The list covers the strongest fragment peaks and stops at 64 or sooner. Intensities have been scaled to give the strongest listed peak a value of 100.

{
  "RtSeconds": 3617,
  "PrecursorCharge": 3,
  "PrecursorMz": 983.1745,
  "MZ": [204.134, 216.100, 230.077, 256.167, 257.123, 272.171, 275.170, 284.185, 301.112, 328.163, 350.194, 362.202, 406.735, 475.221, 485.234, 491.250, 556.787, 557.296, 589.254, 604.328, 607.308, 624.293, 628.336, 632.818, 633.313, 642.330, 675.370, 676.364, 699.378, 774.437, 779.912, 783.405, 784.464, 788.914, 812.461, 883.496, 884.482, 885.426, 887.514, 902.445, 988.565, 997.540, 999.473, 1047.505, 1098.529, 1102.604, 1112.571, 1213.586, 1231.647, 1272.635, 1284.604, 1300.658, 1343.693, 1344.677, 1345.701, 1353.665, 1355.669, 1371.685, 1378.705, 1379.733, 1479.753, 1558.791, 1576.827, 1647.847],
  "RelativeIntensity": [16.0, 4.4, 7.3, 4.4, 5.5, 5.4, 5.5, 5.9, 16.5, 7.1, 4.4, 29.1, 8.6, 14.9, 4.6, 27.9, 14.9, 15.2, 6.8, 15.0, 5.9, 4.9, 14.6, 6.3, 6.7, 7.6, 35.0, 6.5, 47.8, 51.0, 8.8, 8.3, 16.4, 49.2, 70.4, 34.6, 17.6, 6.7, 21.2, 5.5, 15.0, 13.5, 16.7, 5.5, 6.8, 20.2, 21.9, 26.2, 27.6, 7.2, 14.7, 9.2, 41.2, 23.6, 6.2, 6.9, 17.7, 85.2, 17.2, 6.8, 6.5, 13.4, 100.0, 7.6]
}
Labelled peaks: 204.134 y2, 230.077 internal ND, 256.167 internal LAA, 275.170 y3, 301.112 internal AND, 350.194 b7^2, 362.202 y4, 406.735 b8^2, 475.221 internal PTFE, 491.250 y5, 556.787 b11^2, 557.296 b5, 604.328 y6, 607.308 b12^2, 628.336 b6, 675.370 y7, 699.378 b7, 774.437 y8, 779.912 y15-18^2, 784.464 a8, 788.914 y15^2, 812.461 b8, 883.496 b9, 887.514 y9, 988.565 y10, 997.540 b10, 1102.604 y11, 1112.571 b11, 1231.647 y12, 1300.658 b13, 1343.693 a14, 1345.701 y27^2, 1353.665 b14-18, 1371.685 b14, 1378.705 y13, 1479.753 y14, 1558.791 y15-18, 1576.827 y15, 1647.847 y16
Sequence: TRGELAAIANDTSAPTFENTIVALESAGK [confident, 99%]
Formula: C126H207N35O46
Theoretical neutral mass: 2946.4934 Da
Precursor mass error: +2.8 ppm
Backbone bonds with an ion: 24 of 28
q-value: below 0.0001
Protein's organism: Myxococcus xanthus
Neutral mass: 2946.502 Da
Order taken from the database: T1-R2, G3-L5, G28-K29

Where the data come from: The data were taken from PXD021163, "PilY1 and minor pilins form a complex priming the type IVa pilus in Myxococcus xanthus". This sample is of Myxococcus xanthus DK 1622 origin. The peptides come from proteins digested with trypsin. Acquired on Q Exactive.